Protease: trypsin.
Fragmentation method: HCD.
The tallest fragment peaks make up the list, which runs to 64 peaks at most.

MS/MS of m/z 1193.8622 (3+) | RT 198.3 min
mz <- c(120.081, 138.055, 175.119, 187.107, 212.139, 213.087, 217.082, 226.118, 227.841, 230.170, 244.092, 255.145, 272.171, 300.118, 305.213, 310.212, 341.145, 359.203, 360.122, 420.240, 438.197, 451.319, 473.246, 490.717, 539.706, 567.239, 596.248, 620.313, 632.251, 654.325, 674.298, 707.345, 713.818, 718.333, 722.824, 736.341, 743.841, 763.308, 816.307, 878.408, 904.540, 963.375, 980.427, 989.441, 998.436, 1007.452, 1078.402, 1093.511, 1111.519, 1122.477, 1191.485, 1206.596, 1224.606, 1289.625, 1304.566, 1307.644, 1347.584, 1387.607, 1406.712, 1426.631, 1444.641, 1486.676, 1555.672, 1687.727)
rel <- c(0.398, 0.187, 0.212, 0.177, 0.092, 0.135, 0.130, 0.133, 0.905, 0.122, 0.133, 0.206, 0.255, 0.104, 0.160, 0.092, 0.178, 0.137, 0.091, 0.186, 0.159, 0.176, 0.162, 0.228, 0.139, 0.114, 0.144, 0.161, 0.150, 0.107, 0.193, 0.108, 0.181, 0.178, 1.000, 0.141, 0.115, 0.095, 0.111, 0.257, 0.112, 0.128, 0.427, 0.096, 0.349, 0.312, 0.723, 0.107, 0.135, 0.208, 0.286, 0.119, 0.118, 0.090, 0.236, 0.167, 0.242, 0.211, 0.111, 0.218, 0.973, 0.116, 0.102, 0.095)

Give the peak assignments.
175.119 (y_1), 272.171 (y_2), 359.203 (y_3), 473.246 (y_4), 620.313 (y_5), 707.345 (y_6), 878.408 (y_8), 1007.452 (y_9), 1122.477 (y_10), 1347.584 (y_12), 674.298 (y_12^2), 1444.641 (y_13), 722.824 (y_13^2), 1687.727 (y_15), 420.240 (b_1), 816.307 (b_4), 963.375 (b_5), 1078.402 (b_6), 1191.485 (b_7), 1304.566 (b_8), 255.145 (y_2-17), 989.441 (y_9-18), 1426.631 (y_13-18), 713.818 (y_13-18^2), 1555.672 (y_14-18), 718.333 (b_4-98), 980.427 (b_6-98), 1093.511 (b_7-98), 1206.596 (b_8-98), 1307.644 (b_9-98), 1387.607 (b_9-18), 1406.712 (b_10-98), 1486.676 (b_10-18), 187.107 (internal-VS), 217.082 (internal-SE), 226.118 (internal-PQ), 244.092 (internal-NE), 341.145 (internal-NEP), 438.197 (internal-NEPP), 567.239 (internal-PPQDE), 120.081 (imm F), 305.213 (cleaved tag)

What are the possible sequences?
(+304.21)-DNS(+79.97)DFDLLTVSETANEPPQDEGNSFNSPR, very high, 99%

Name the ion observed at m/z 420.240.
The m/z 420.240 peak is b_1, meaning the first residue (D), charge 1+.

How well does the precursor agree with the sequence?
Theoretical m/z 1193.8622; mass error 0.0 ppm.